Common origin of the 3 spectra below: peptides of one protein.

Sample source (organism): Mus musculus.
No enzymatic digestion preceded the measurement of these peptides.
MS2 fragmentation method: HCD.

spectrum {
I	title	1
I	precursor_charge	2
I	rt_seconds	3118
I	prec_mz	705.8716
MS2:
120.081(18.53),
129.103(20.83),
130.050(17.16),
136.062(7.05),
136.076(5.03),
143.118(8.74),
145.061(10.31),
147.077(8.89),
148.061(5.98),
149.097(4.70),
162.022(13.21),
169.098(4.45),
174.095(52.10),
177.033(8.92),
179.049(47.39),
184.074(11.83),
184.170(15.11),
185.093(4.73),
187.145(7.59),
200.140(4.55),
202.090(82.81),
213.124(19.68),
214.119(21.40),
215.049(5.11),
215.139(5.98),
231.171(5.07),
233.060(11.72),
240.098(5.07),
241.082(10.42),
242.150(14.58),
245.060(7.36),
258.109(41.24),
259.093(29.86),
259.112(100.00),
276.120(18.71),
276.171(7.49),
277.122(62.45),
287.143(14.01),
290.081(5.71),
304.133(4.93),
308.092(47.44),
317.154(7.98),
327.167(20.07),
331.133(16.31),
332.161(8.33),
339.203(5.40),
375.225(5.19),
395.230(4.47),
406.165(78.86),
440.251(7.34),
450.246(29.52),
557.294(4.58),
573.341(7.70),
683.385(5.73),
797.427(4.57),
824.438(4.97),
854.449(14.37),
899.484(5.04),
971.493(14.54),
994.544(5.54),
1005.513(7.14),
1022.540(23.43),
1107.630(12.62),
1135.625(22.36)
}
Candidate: (+42.01)-AVNLSRNGPALQE 99%
Peak identities:
130.050: y1-H2O
148.061: y1
213.124: b2
258.109: y2-H2O
259.093: y2-NH3
276.120: y2
327.167: b3
339.203: internal GPAL
440.251: b4
557.294: y5
683.385: b6
797.427: b7
854.449: b8
971.493: y9
994.544: a10
1005.513: b10-NH3
1022.540: b10
1107.630: a11
1135.625: b11

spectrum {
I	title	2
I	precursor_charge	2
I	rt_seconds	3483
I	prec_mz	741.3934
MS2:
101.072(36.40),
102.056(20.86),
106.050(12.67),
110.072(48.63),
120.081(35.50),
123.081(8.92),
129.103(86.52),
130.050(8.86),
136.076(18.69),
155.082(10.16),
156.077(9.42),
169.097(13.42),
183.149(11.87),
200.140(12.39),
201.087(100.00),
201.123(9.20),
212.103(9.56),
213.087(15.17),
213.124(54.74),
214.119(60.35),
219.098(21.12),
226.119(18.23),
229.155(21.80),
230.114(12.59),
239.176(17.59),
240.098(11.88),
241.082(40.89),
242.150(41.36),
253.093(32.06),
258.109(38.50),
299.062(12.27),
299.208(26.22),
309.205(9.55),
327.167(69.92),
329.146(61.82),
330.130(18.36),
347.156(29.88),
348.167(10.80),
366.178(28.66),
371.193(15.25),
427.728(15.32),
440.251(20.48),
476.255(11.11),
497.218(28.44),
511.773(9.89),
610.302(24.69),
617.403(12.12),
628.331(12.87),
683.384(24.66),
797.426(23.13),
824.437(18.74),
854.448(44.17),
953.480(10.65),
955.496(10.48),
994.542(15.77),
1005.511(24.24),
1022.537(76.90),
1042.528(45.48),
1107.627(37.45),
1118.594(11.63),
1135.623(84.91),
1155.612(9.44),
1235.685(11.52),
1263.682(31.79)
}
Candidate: (+42.01)-AVNLSRNGPALQEA 99%
Peak identities:
101.072: Imm-Q
102.056: Imm-E
155.082: internal GP
169.097: internal PA
201.087: y2-H2O
201.123: internal LS
213.124: b2
214.119: internal VN
219.098: y2
226.119: internal GPA
230.114: internal QE-CO
240.098: internal QE-H2O
242.150: internal LQ
258.109: internal QE
327.167: b3
329.146: y3-H2O
330.130: y3-NH3
347.156: y3
371.193: internal LQE
427.728: b8++
440.251: b4
476.255: b9++
511.773: b10++
628.331: y6
683.384: b6
797.426: b7
854.448: b8
955.496: y9
994.542: a10
1005.511: b10-NH3
1022.537: b10
1042.528: y10
1107.627: a11
1118.594: b11-NH3
1135.623: b11
1155.612: y11
1235.685: a12
1263.682: b12

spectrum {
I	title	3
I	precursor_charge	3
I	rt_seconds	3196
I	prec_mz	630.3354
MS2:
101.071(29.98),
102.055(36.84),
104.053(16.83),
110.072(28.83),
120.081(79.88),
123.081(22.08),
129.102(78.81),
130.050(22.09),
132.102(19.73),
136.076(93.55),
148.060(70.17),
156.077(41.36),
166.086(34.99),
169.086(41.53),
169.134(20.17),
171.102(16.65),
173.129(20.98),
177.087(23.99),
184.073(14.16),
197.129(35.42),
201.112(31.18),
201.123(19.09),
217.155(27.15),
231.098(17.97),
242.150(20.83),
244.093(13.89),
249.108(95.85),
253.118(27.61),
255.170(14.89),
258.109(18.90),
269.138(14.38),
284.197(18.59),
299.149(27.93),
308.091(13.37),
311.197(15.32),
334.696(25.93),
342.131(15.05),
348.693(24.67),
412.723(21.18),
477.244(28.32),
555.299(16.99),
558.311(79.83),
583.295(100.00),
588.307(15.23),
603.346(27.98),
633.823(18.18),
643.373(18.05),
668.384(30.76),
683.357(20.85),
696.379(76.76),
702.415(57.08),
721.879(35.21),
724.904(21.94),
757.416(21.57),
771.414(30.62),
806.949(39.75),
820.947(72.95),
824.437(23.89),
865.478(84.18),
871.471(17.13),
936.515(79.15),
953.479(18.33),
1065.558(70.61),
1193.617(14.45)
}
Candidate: SRNGPALQEAYVRVVTE 99%
Peak identities:
101.071: Imm-Q
102.055: Imm-E
130.050: y1-H2O
136.076: Imm-Y
148.060: y1
173.129: internal VT-CO
201.123: internal VT
231.098: y2-H2O
242.150: internal LQ
249.108: y2
258.109: internal QE
348.693: b7++
412.723: b8++
477.244: b9++
555.299: a6
583.295: b6
588.307: y10-H2O++
603.346: y5
668.384: a7
696.379: b7
702.415: y6
721.879: b13++
771.414: b14++
820.947: b15++
824.437: b8
865.478: y7
871.471: b16++
936.515: y8
953.479: b9
1065.558: y9
1193.617: y10

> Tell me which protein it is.
Drebrin-like protein (Dbnl, Q62418).

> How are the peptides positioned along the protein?
AVNLSRNGPALQE (2-14), AVNLSRNGPALQEA (2-15), SRNGPALQEAYVRVVTE (6-22).

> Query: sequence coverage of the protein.
The covered part amounts to 21 of 436 residues (5%).